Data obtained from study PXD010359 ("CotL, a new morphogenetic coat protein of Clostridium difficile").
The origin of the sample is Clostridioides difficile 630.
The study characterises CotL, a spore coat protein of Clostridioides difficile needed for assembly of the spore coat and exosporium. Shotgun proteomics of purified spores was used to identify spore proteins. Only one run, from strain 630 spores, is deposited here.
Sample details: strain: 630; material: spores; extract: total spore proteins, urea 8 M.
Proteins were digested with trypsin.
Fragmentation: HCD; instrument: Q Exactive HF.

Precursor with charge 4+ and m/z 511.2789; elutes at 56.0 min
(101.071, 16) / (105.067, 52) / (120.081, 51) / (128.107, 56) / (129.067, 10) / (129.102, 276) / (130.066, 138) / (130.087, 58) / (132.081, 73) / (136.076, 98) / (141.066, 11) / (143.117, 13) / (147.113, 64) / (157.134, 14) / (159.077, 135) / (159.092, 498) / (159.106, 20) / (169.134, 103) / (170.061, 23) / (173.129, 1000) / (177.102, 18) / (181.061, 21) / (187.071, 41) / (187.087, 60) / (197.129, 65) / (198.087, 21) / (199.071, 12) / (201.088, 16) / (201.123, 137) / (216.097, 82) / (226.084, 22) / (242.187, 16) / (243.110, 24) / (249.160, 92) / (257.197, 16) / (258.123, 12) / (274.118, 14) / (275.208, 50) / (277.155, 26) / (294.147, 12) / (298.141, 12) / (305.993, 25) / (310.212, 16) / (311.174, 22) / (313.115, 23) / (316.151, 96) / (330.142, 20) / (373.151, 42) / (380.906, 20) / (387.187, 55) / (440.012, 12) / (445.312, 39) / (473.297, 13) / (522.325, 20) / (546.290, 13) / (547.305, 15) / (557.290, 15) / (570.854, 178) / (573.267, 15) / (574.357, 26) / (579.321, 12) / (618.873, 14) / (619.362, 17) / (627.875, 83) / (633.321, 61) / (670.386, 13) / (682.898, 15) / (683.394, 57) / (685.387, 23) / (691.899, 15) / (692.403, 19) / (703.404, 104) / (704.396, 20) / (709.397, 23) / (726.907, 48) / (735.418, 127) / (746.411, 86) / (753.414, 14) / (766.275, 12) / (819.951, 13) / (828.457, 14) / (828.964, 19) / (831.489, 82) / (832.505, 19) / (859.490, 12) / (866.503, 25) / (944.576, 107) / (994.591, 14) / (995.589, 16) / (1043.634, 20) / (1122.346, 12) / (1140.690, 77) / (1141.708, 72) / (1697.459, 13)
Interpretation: SIDAWSQNPVLKEEGLKK
Chance of being right: 0.99
Calculated mass: 2041.0844 Da | Mass error: +1.0 ppm | Bond coverage: 15 of 17
Peaks accounted for:
147.113,y1
275.208,y2
445.312,y4
574.357,y5
703.404,y6
831.489,y7
944.576,y8
1043.634,y9
522.325,y9(2+)
1140.690,y10
570.854,y10(2+)
380.906,y10(3+)
627.875,y11(2+)
691.899,y12(2+)
735.418,y13(2+)
828.457,y14(2+)
201.123,b2
316.151,b3
387.187,b4
573.267,b5
129.102,y1-18
130.087,y1-17
257.197,y2-18
685.387,y6-18
618.873,y11-18(2+)
619.362,y11-17(2+)
682.898,y12-18(2+)
683.394,y12-17(2+)
726.907,y13-17(2+)
819.951,y14-17(2+)
298.141,b3-18
173.129,a2
159.077,internal DA-28
169.134,internal PV-28
187.071,internal DA
197.129,internal PV
198.087,internal SQ-18
216.097,internal SQ
242.187,internal LK
243.110,internal QN
258.123,internal AW
274.118,internal WS
310.212,internal PVL
311.174,internal NPV
330.142,internal SQN
373.151,internal DAW
101.071,Q immonium
159.092,W immonium
692.403,y12(2+) M+1
828.964,y14(2+) M+1